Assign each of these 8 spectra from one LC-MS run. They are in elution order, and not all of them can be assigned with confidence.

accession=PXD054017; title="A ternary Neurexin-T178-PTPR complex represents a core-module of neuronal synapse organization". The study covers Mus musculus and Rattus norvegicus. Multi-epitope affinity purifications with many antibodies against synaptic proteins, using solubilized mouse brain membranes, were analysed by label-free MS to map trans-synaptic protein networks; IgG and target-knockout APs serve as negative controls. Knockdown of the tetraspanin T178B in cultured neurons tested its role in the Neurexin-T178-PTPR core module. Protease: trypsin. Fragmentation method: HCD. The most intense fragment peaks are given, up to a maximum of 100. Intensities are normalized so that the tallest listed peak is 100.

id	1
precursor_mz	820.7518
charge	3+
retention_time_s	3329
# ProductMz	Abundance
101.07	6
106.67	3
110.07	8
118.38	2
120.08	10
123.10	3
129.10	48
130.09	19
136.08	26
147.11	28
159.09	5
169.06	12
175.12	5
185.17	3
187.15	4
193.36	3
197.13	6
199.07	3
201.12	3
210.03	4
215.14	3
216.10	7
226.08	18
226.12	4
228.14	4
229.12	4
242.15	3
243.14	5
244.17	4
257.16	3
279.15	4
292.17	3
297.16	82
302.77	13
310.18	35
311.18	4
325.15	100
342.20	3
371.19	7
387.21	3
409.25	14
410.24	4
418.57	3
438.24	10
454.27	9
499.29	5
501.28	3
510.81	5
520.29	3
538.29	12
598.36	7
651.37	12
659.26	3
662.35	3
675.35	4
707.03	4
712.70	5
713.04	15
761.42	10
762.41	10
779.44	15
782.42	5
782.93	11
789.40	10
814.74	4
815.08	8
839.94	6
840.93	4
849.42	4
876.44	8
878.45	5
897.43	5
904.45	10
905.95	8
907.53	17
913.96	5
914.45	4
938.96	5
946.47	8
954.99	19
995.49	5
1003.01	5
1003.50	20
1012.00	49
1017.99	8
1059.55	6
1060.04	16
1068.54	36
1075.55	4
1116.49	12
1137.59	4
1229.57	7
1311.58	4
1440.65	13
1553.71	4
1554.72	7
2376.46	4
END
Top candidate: AN[-17.0265]GVLNTEDREEEIKQIEVYK [likely]
Neutral mass: 2459.234 Da
Explained peaks: 325.15: b4 | 297.16: a4 | 1012.00: y16^2 | 129.10: y1-18 | 1068.54: y17^2 | 310.18: y2 | 147.11: y1 | 136.08: Y immonium | 1003.50: y16-17^2 | 130.09: y1-17 | 954.99: y15^2 | 226.08: b3 | 907.53: y7 | 1060.04: y17-17^2 | 779.44: y6 | 409.25: y3 | 1440.65: b13 | 538.29: y4 | 651.37: y5 | 169.06: b2 | 762.41: y6-17 | 904.45: y14^2 | 761.42: y6-18 | 438.24: b5 | 454.27: y7^2 | 946.47: y15-17^2 | 1017.99: b18-17^2 | 815.08: precursor-17^3 | 1554.72: b14+i | 371.19: QIE internal | 216.10: NT internal | 101.07: Q immonium | 839.94: y13^2 | 1059.55: y17-18^2 | 243.14: EI internal | 1003.01: y16-18^2 | 782.42: y12^2 | 510.81: y8^2 | 499.29: EIKQ internal | 1311.58: b12 | 1137.59: y19-18^2 | 228.14: LN internal | 229.12: EV internal | 1553.71: b14 | 410.24: a5 | 814.74: precursor-18^3 | 215.14: EI-28 internal | 242.15: QI internal | 201.12: EV-28 internal | 292.17: y2-18 | 342.20: IEV internal | 257.16: KQ internal

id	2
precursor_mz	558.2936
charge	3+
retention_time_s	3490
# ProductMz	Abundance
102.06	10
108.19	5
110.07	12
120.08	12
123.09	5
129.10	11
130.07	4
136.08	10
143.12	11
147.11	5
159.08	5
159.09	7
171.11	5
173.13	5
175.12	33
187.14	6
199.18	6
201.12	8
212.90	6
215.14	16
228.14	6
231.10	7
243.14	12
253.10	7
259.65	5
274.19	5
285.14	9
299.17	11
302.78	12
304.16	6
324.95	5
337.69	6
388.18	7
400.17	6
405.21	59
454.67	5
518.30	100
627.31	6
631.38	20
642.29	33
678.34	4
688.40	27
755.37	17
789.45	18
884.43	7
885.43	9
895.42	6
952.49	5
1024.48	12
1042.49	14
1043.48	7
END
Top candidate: LEFHN[+0.9840]IETGIITER [probable]
Neutral mass: 1671.859 Da | Order taken from the database: L1-E2, F3-N5
Explained peaks: 518.30: y4 | 405.21: y3 | 642.29: b5 | 175.12: y1 | 688.40: y6 | 631.38: y5 | 789.45: y7 | 755.37: b6 | 215.14: a2 | 1042.49: b9 | 110.07: H immonium | 120.08: F immonium | 1024.48: b9-18 | 243.14: b2 | 143.12: GI-28 internal | 102.06: E immonium | 285.14: FH internal | 884.43: b7 | 388.18: y3-17 | 231.10: ET internal | 253.10: HN[+0.9840] internal | 304.16: y2 | 259.65: y4^2 | 159.08: TG internal | 171.11: GI internal

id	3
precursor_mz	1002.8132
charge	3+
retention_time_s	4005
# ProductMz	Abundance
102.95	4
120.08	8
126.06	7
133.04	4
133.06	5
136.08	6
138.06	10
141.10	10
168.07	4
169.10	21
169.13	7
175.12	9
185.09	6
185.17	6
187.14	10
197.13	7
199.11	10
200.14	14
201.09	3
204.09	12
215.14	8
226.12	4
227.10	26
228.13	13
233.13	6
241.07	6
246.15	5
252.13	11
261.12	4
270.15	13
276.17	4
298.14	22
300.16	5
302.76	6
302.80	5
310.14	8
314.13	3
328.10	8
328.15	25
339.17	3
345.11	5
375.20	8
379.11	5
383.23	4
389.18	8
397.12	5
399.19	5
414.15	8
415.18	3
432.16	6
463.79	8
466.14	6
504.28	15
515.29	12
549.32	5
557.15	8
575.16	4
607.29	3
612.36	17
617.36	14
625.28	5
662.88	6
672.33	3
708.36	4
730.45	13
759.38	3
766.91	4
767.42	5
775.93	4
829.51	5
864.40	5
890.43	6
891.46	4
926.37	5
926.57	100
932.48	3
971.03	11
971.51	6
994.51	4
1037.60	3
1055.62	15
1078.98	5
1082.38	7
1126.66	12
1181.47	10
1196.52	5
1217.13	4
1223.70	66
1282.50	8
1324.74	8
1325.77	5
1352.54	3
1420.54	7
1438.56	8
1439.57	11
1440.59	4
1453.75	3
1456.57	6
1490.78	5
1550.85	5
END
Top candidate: C[+39.9949]PSSC[+57.0215]PLC[+57.0215]HVTSSPETPAEPVLLEVTR [likely]
Neutral mass: 3005.418 Da
Explained peaks: 926.57: y8 | 1223.70: y11 | 227.10: PE internal | 328.15: PET internal | 298.14: PAE internal | 169.10: PA internal | 612.36: y11^2 | 1055.62: y9 | 504.28: y4 | 617.36: y5 | 730.45: y6 | 270.15: TPA internal | 1126.66: y10 | 252.13: TPA-18 internal | 1439.57: b13-18+i | 141.10: PA-28 internal | 199.11: TP internal | 1181.47: b10 | 175.12: y1 | 1438.56: b13-18 | 1282.50: b11 | 1324.74: y12 | 463.79: y8^2 | 557.15: b5-18 | 328.10: b3 | 310.14: PET-18 internal | 1082.38: b9 | 169.13: PV-28 internal | 197.13: PV internal | 241.07: b2 | 185.09: PS internal | 1456.57: b13 | 432.16: PSSC[+57.0215] internal | 662.88: y12^2 | 397.12: b4-18 | 1550.85: y14 | 829.51: y7 | 625.28: PETPAE internal | 399.19: ETPA internal | 767.42: y14-17^2 | 775.93: y14^2 | 575.16: b5 | 708.36: PLC[+57.0215]HVT internal | 766.91: y14-18^2 | 133.04: C(cam) immonium | 276.17: y2 | 314.13: SPE internal | 415.18: SPET internal | 201.09: AE internal | 1037.60: y9-18

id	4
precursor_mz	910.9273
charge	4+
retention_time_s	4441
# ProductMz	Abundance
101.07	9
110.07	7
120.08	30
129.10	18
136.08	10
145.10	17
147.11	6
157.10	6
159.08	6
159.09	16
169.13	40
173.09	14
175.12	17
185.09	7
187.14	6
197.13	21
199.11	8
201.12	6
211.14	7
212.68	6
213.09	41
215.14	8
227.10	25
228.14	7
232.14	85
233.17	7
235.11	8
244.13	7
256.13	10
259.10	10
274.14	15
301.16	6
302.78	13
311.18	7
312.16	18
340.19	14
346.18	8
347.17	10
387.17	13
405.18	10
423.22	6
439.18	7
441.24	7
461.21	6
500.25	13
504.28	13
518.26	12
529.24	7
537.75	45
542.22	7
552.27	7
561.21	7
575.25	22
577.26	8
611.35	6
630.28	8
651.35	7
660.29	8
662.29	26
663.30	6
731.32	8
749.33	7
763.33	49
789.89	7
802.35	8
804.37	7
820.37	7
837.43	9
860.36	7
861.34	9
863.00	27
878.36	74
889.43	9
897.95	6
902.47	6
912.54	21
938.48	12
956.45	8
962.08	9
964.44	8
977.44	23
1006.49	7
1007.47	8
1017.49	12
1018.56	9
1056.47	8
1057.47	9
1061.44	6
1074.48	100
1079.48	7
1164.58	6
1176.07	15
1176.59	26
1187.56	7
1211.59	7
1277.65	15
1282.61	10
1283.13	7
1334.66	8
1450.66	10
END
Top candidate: TATMLC[+57.0215]AASGNPDPEITWFKDFLPVDTSNNN[+0.9840]GR [probable]
Neutral mass: 3639.680 Da | Order taken from the database: T1-A2, C6-A7, S9-D13, P14-I16, T17-F22
Explained peaks: 1074.48: y10 | 232.14: y2 | 878.36: y8 | 763.33: y7 | 537.75: y10^2 | 213.09: PD internal | 169.13: PV-28 internal | 120.08: F immonium | 662.29: y6 | 227.10: PE internal | 977.44: y9 | 575.25: y5 | 197.13: PV internal | 312.16: PVD internal | 175.12: y1 | 145.10: a2 | 159.09: W immonium | 1176.07: y20^2 | 274.14: b3 | 340.19: PEI internal | 173.09: b2 | 500.25: b5-18 | 504.28: KDFL internal | 387.17: b4-18 | 518.26: b5 | 405.18: b4 | 347.17: y3 | 259.10: SGN internal | 256.13: b3-18 | 861.34: y8-17 | 1057.47: y10-17 | 1056.47: y10-18 | 802.35: b8-18 | 199.11: PE-28 internal | 660.29: b6-18 | 731.32: b7-18 | 215.14: IT internal | 346.18: TML internal | 749.33: b7 | 185.09: PD-28 internal | 439.18: PDPE internal | 441.24: PEIT internal | 860.36: y8-18 | 1187.56: y11 | 244.13: KD internal | 1006.49: y17^2 | 820.37: b8 | 552.27: PDPEI internal | 211.14: LP internal | 461.21: y4 | 159.08: AS internal | 1061.44: b11-17 | 187.14: IT-28 internal

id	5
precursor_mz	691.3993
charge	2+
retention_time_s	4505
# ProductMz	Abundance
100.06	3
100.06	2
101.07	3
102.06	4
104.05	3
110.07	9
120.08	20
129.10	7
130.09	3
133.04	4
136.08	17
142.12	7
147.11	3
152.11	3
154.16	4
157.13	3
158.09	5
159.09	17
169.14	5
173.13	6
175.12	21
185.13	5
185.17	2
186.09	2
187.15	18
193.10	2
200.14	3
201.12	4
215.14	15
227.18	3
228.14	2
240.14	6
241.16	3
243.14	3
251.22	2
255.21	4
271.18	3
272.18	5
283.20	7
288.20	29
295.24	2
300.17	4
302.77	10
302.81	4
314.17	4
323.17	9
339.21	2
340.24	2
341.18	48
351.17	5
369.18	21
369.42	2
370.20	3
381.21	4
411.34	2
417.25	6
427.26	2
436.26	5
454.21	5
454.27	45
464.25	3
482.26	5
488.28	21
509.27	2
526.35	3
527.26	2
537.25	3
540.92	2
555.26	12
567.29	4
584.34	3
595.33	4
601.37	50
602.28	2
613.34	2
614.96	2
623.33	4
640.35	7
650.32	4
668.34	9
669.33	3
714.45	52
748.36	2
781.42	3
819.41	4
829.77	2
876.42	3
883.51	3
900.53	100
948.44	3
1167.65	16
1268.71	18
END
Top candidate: LTN[-17.0265]GIWILAELR [likely]
Neutral mass: 1380.784 Da
Explained peaks: 900.53: y7 | 714.45: y6 | 601.37: y5 | 341.18: a4 | 454.27: a5 | 288.20: y2 | 369.18: b4 | 488.28: y4 | 175.12: y1 | 1268.71: y11 | 187.15: a2 | 159.09: W immonium | 1167.65: y10 | 215.14: b2 | 668.34: b6 | 640.35: a6 | 417.25: y3 | 272.18: IW-28 internal | 454.21: N[-17.0265]GIW internal | 158.09: y1-17 | 482.26: b5 | 351.17: b4-18 | 185.13: LA internal | 314.17: LAE internal | 300.17: IW internal | 102.06: E immonium | 227.18: IL internal | 464.25: b5-18 | 883.51: y7-17 | 157.13: LA-28 internal | 781.42: b7 | 584.34: y5-17 | 243.14: EL internal | 271.18: y2-17 | 427.26: ILAE internal

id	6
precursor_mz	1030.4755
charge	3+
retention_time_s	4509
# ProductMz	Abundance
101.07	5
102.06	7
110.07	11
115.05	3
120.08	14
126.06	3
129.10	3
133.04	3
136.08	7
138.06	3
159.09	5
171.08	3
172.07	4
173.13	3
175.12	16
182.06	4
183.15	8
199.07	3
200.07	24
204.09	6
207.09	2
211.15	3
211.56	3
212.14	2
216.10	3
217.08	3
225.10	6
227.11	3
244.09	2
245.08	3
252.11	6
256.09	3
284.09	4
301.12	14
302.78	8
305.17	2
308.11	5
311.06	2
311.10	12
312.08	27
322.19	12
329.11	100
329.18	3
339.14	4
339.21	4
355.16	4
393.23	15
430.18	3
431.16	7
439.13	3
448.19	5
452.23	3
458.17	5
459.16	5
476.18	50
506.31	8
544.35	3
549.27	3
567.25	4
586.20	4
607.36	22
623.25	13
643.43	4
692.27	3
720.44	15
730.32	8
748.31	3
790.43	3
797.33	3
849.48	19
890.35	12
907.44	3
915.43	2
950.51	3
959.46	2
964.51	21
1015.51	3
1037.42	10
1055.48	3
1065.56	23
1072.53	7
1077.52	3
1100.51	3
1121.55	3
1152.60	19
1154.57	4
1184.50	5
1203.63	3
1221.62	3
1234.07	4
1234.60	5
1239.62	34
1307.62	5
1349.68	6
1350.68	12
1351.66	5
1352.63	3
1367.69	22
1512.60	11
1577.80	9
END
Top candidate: [+27.9949]-GNEFFC[+57.0215]YDLSHNPIQSSTDEITLAFR [probable]
Neutral mass: 3088.405 Da | Order taken from the database: G1-N2, C6-Y7, D8-N12, P13-I14
Explained peaks: 329.11: b3 | 476.18: b4 | 1239.62: y11 | 312.08: b3-17 | 200.07: b2 | 1065.56: y9 | 607.36: y5 | 1367.69: y12 | 964.51: y8 | 849.48: y7 | 1152.60: y10 | 175.12: y1 | 720.44: y6 | 393.23: y3 | 301.12: a3 | 120.08: F immonium | 623.25: b5 | 311.10: b3-18 | 322.19: y2 | 1512.60: b12 | 110.07: H immonium | 1577.80: y14 | 183.15: PI-28 internal | 506.31: y4 | 136.08: Y immonium | 102.06: E immonium | 1072.53: y19^2 | 252.11: HN internal | 225.10: SH internal | 1349.68: y12-18 | 1307.62: y22^2 | 448.19: a4 | 308.11: FC[+57.0215] internal | 459.16: b4-17 | 101.07: Q immonium | 458.17: b4-18 | 586.20: FC[+57.0215]YD internal | 1234.07: y21^2 | 182.06: b2-18 | 339.14: SHN internal | 172.07: a2 | 439.13: C[+57.0215]YD internal | 1221.62: y11-18 | 217.08: TD internal | 216.10: QS internal | 452.23: LSHN internal | 211.15: PI internal | 133.04: C(cam) immonium | 245.08: DE internal | 199.07: TD-18 internal | 244.09: NE internal | 305.17: y2-17 | 207.09: SH-18 internal

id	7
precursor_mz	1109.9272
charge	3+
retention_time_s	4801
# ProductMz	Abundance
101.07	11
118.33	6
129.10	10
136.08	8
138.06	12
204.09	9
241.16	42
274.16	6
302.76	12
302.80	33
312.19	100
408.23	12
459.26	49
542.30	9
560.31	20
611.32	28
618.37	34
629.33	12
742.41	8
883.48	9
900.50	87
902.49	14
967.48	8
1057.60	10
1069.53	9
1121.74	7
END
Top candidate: [+27.9949]-VLAFTSIGDGPLSSDIQVITQTGVPGQPLNFK [possible]
Neutral mass: 3326.760 Da
Explained peaks: 312.19: b3 | 900.50: y8 | 459.26: b4 | 241.16: b2 | 618.37: y5 | 560.31: b5 | 408.23: y3 | 629.33: b6-18 | 101.07: Q immonium | 129.10: y1-18 | 883.48: y8-17 | 542.30: b5-18 | 742.41: b7-18

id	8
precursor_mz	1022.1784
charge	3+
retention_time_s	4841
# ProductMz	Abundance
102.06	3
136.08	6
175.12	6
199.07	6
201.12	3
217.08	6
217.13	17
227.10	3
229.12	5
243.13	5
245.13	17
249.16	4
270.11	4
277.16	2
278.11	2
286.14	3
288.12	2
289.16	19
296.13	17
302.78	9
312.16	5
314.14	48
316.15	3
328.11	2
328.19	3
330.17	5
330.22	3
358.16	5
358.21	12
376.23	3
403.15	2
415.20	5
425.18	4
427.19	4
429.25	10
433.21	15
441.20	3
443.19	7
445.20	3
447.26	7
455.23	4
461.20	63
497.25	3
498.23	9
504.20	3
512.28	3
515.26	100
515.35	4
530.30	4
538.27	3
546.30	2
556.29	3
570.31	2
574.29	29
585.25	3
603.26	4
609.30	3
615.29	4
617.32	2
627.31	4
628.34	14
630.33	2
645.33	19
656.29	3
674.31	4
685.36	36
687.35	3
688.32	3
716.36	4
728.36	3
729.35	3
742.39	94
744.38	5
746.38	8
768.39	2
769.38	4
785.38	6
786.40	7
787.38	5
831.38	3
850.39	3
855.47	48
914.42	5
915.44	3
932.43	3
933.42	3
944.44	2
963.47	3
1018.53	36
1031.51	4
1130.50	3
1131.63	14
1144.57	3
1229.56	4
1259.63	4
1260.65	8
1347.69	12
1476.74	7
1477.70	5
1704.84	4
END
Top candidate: [+27.9949]-STPFLATGESEVLDLESELYLGGLPEGGR [probable]
Neutral mass: 3063.513 Da | Order taken from the database: S1-T2, G8-E9, S10-L13, D14-L15, S17-E18, P25-E26
Explained peaks: 515.26: y5 | 742.39: y8 | 461.20: b4 | 314.14: b3 | 855.47: y9 | 685.36: y7 | 1018.53: y10 | 574.29: b5 | 645.33: b6 | 289.16: y3 | 245.13: PF internal | 217.13: PF-28 internal | 296.13: b3-18 | 433.21: a4 | 1131.63: y11 | 628.34: y6 | 358.21: PFL internal | 1347.69: y13 | 429.25: PFLA internal | 498.23: y5-17 | 746.38: b7 | 1476.74: y14 | 443.19: b4-18 | 447.26: LYLG internal | 175.12: y1 | 136.08: Y immonium | 217.08: b2 | 199.07: b2-18 | 229.12: EV internal | 243.13: LE internal | 330.17: LES internal | 358.16: DLE internal | 914.42: b9-18 | 312.16: LES-18 internal | 270.11: TGE-18 internal | 1704.84: y16 | 249.16: LY-28 internal | 627.31: b6-18 | 1229.56: b12-18 | 530.30: PFLAT internal | 201.12: EV-28 internal | 1130.50: b11-18 | 102.06: E immonium | 932.43: b9 | 728.36: b7-18 | 286.14: a3 | 316.15: SEV internal | 328.19: VLD internal | 497.25: y5-18 | 445.20: ESEV internal | 227.10: PE internal | 277.16: LY internal | 288.12: TGE internal | 403.15: GESE internal